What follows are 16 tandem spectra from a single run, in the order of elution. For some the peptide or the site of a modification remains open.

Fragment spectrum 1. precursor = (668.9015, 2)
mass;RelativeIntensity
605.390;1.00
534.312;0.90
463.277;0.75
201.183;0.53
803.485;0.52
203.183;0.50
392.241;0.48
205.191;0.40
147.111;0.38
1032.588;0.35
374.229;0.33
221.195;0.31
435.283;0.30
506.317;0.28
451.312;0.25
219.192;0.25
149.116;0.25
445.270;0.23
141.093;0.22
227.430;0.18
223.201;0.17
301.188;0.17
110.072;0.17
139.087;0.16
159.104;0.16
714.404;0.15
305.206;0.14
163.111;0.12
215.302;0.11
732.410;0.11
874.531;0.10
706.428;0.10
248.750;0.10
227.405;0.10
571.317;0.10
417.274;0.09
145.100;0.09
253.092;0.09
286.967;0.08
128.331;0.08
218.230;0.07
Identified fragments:
451.312	y1 +K[iTRAQ8plex]
605.390	y3 +PG
706.428	y4 +T
803.485	y5 +P
874.531	y6 +A
392.241	b1 +[iTRAQ8plex]-S
463.277	b2 +A
534.312	b3 +A
732.410	b5 +PT
445.270	b2-H2O
714.404	b5-H2O
435.283	a2
506.317	a3
305.206	cleaved tag
Likeliest peptide: [iTRAQ8plex]-SAAPTPGK[iTRAQ8plex]
Certainty: highly likely, 95%
Competing matches: none in contention

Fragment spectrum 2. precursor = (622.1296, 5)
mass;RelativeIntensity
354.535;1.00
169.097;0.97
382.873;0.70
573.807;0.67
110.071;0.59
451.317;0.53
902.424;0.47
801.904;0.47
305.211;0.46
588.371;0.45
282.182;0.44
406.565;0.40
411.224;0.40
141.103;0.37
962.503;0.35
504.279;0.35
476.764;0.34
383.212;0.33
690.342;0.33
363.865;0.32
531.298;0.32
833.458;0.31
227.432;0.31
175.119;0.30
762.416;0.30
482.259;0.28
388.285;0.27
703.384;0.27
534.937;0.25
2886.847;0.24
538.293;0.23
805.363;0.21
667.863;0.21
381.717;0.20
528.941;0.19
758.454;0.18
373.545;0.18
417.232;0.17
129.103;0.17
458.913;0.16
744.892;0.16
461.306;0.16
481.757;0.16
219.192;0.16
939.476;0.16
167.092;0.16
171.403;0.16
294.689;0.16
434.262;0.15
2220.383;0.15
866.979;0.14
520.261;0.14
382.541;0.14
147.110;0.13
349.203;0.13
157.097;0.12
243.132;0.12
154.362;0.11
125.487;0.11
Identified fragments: none made
Likeliest peptide: no peptide assigned

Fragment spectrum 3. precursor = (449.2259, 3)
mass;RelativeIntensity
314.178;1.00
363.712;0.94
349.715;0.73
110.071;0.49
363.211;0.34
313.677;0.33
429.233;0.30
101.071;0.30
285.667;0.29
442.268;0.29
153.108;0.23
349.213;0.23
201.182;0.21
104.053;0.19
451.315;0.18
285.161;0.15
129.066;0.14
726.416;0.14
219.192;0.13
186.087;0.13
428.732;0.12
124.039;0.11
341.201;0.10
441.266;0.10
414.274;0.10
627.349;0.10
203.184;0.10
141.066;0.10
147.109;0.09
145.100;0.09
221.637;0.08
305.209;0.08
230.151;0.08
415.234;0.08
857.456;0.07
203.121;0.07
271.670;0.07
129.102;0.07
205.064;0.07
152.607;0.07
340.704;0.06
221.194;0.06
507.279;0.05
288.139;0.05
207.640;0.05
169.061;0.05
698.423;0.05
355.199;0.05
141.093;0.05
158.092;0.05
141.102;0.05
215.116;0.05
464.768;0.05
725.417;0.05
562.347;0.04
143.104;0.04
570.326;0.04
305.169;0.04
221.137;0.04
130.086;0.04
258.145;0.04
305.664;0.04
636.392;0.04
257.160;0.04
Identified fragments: none made
Likeliest peptide: unknown

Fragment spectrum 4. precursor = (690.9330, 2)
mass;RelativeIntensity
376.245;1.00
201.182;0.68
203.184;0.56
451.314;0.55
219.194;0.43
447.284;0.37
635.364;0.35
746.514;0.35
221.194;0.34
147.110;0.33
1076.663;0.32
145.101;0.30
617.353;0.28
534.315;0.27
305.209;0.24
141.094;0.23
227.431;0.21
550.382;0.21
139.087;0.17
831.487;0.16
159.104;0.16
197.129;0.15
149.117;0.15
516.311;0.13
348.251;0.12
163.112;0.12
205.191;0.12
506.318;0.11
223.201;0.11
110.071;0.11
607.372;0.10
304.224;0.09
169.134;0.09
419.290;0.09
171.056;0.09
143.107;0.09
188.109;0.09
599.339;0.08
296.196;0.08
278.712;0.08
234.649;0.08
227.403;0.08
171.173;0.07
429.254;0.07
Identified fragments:
451.314	y1 +K[iTRAQ8plex]
550.382	y2 +V
746.514	y4 +PV
376.245	b1 +[iTRAQ8plex]-A
447.284	b2 +A
534.315	b3 +S
635.364	b4 +T
831.487	b6 +PV
516.311	b3-H2O
617.353	b4-H2O
348.251	a1
419.290	a2
506.318	a3
607.372	a4
169.134	internal PV-CO
197.129	internal PV
296.196	internal PVV
305.209	cleaved tag
Likeliest peptide: [iTRAQ8plex]-AASTPVVK[iTRAQ8plex]
Certainty: highly likely, 85%
Competing matches: none in contention

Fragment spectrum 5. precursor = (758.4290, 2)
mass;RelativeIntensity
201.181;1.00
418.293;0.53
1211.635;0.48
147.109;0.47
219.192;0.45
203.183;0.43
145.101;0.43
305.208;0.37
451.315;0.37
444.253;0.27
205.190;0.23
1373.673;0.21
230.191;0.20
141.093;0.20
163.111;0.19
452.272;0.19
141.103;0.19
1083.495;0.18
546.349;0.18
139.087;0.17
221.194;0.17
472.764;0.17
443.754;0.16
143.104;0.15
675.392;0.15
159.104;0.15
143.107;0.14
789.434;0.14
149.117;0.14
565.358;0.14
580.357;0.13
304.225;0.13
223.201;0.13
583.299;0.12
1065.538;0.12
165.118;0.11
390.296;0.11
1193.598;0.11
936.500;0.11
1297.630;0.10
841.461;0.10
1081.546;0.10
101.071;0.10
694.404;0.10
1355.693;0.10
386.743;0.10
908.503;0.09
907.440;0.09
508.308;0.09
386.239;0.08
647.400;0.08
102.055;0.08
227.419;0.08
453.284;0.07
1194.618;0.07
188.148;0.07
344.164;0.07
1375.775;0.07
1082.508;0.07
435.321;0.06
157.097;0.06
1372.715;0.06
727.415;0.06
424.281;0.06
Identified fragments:
451.315	y1 +K[iTRAQ8plex]
580.357	y2 +E
727.415	y3 +F
841.461	y4 +N
418.293	b1 +[iTRAQ8plex]-I
546.349	b2 +Q
675.392	b3 +E
789.434	b4 +N
936.500	b5 +F
1065.538	b6 +E
1081.546	y6-NH3
390.296	a1
647.400	a3
908.503	a5
101.071	imm(Q)
102.055	imm(E)
305.208	cleaved tag
Likeliest peptide: [iTRAQ8plex]-IQENFEK[iTRAQ8plex]
Certainty: highly likely, 90%
Competing matches: none in contention

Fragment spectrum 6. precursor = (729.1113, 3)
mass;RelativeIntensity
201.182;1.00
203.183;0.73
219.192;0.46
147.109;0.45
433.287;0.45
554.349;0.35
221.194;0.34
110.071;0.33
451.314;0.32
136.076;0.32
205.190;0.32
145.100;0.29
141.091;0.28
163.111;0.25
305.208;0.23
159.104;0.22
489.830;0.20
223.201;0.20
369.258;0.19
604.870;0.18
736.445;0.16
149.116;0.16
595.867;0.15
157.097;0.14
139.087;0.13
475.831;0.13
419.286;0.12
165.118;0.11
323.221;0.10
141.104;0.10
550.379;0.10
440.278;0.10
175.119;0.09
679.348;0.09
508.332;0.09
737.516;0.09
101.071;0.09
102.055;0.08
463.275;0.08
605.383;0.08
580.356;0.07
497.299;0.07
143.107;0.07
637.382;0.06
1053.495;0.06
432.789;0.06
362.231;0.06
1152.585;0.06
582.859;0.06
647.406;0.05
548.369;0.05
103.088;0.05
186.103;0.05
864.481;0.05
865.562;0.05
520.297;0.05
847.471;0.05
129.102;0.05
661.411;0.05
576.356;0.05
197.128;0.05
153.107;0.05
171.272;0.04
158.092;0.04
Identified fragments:
451.314	y1 +K[iTRAQ8plex]
550.379	y2 +V
736.445	y4 +GE
737.516	b1 +[iTRAQ8plex]-K[iTRAQ8plex]
369.258	b1++
865.562	b2 +Q
433.287	b2++
489.830	b3++ +I
554.349	b4++ +E
604.870	b5++ +T
661.411	b6++ +L
847.471	y5-NH3
595.867	b5-H2O++
101.071	imm(Q)
102.055	imm(E)
305.208	cleaved tag
Likeliest peptide: [iTRAQ8plex]-K[iTRAQ8plex]QIETLQGEVK[iTRAQ8plex]
Certainty: almost certain, 98%
Competing matches: none in contention

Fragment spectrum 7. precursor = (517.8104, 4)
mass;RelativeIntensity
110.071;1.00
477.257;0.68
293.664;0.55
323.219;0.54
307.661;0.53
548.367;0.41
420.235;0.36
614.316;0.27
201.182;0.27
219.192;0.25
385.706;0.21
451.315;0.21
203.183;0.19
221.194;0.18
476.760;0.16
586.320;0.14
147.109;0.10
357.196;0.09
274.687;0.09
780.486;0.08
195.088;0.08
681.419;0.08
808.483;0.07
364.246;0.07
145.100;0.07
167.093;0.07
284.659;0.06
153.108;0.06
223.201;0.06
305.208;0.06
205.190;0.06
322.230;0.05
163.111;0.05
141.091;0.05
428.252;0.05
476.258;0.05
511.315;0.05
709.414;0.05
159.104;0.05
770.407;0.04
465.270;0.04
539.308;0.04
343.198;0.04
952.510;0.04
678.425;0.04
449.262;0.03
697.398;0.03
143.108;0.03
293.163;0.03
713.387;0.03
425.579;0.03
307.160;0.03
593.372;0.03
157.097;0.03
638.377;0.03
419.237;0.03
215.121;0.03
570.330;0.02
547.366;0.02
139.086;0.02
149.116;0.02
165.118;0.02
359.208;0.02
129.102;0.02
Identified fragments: none made
Likeliest peptide: no reliable match

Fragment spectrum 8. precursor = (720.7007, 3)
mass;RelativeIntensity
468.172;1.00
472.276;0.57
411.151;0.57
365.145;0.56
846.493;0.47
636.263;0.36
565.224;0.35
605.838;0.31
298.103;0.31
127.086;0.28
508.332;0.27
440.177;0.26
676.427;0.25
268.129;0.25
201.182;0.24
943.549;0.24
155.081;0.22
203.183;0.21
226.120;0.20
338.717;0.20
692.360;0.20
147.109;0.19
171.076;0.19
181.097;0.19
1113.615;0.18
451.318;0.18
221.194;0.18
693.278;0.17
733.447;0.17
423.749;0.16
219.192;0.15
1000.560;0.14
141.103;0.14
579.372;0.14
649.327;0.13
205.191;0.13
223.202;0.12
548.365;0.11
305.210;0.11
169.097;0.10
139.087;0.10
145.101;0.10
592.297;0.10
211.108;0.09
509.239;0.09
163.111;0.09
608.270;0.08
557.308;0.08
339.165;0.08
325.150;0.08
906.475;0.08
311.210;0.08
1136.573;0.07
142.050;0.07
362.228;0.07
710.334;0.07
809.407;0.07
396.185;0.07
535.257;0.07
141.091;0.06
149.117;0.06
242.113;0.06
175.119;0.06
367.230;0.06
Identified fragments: none made
Likeliest peptide: unassigned

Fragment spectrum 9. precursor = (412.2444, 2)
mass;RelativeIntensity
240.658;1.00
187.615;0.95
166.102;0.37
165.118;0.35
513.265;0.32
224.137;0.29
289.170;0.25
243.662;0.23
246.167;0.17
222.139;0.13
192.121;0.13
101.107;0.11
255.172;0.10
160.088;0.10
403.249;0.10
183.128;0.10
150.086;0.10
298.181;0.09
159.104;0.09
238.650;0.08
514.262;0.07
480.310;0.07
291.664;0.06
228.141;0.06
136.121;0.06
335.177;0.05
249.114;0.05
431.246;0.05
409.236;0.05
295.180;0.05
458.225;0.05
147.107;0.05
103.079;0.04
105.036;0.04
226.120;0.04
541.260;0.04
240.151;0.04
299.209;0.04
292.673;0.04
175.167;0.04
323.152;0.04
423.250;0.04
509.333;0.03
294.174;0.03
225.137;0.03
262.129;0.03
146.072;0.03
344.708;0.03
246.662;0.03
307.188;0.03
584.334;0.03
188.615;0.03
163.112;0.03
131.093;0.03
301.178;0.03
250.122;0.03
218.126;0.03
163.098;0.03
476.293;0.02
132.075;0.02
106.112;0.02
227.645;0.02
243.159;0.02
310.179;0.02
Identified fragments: none made
Likeliest peptide: no reliable match

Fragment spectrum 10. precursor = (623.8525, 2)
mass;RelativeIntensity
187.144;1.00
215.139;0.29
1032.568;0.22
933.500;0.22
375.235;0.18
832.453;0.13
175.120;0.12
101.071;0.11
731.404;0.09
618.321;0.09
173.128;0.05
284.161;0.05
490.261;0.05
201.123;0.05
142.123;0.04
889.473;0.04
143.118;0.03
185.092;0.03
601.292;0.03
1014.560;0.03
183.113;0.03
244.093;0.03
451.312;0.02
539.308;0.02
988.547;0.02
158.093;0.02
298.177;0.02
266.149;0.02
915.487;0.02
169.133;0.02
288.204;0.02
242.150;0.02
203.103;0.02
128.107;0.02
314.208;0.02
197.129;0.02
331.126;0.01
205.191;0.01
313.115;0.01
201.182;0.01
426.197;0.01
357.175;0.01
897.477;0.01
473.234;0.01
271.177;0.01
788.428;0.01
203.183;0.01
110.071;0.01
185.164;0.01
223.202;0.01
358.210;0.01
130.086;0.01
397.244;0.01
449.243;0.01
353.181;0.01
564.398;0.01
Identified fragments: none made
Likeliest peptide: unknown

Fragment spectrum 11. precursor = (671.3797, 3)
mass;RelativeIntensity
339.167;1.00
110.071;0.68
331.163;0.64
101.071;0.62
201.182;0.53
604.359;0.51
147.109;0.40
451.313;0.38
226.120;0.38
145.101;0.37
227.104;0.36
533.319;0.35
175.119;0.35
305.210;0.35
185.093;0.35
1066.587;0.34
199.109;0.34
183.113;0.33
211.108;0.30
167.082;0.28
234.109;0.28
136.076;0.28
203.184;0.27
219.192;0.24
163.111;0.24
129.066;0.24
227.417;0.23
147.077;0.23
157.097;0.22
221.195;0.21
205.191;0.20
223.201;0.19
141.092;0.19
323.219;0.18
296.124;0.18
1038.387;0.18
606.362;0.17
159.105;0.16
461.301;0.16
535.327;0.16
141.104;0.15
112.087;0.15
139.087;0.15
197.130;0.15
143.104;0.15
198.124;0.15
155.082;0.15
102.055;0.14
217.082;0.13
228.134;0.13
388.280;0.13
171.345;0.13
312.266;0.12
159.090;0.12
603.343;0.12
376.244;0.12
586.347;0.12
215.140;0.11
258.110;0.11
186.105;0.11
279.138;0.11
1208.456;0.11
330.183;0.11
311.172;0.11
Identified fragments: none made
Likeliest peptide: no peptide assigned

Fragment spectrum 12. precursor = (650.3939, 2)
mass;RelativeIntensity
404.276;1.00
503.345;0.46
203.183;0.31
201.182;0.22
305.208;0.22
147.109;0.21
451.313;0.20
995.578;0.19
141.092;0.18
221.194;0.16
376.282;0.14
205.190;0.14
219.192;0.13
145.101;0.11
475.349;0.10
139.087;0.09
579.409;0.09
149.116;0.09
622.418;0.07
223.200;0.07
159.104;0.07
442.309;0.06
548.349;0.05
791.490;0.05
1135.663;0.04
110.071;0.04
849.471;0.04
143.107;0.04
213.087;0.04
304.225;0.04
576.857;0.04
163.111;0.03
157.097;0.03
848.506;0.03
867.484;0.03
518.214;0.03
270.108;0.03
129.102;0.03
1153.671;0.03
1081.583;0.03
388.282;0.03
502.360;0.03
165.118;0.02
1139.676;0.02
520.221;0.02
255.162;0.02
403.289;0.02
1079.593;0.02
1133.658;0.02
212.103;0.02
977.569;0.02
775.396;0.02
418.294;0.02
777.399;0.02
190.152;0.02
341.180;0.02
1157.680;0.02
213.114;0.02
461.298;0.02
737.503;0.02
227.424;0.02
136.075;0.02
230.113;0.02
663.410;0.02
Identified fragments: none made
Likeliest peptide: no confident match

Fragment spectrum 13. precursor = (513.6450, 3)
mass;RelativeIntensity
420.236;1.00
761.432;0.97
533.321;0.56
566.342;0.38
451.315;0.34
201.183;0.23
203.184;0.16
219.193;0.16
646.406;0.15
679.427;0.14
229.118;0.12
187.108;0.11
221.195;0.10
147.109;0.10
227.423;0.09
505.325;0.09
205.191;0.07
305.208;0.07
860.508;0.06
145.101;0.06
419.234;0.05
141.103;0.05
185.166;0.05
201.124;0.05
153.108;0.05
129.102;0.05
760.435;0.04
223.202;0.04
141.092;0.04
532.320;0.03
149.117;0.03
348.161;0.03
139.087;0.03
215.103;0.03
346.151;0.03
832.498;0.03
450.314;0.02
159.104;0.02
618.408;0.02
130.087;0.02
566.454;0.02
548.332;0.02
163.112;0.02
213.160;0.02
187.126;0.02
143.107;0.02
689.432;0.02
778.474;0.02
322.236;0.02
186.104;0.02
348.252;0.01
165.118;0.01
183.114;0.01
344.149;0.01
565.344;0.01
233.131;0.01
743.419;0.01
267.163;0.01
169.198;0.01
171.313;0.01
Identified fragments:
451.315	y1 +K[iTRAQ8plex]
679.427	y3 +EV
533.321	b2 +[iTRAQ8plex]-VE
761.432	b4 +VE
860.508	b5 +V
743.419	b4-H2O
505.325	a2
Likeliest peptide: [iTRAQ8plex]-VEVEVEVK[iTRAQ8plex]
Certainty: less likely, 25%
Competing matches: none in contention

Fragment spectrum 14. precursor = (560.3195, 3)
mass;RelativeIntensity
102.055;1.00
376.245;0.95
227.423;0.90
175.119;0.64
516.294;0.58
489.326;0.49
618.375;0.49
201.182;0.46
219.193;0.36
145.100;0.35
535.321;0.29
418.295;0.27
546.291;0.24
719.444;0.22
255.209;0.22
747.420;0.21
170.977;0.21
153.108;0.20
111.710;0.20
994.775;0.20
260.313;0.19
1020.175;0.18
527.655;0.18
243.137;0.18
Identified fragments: none made
Likeliest peptide: none found

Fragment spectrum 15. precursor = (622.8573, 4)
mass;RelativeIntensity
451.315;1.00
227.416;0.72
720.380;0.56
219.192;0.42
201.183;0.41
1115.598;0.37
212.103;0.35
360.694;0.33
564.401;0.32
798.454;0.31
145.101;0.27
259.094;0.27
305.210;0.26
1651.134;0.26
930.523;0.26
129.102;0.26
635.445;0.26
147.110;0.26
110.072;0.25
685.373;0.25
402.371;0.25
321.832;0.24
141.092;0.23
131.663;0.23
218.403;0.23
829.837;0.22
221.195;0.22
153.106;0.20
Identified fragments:
451.315	y1 +K[iTRAQ8plex]
564.401	y2 +L
635.445	y3 +A
720.380	b4
930.523	b6 +PL
1115.598	b8 +AN
305.210	cleaved tag
Likeliest peptide: [iTRAQ8plex]-TEQGPLANLPNLDSVALK[iTRAQ8plex]
Certainty: highly likely, 90%
Competing matches: none in contention

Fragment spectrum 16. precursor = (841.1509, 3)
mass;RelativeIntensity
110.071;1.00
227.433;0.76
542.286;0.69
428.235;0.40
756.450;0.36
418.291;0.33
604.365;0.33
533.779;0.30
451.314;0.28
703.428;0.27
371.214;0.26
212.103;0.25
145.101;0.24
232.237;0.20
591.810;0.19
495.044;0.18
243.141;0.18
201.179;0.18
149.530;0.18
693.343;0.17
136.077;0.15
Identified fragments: none made
Likeliest peptide: unassigned

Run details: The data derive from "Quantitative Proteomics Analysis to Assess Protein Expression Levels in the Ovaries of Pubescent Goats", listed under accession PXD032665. Sample origin: Capra hircus. Experimental condition: strain: Anhui white goat; material: ovary; itraq mix: prepubertal and pubertal ovaries. Digestion enzyme: trypsin. Instrument of acquisition: Q Exactive HF.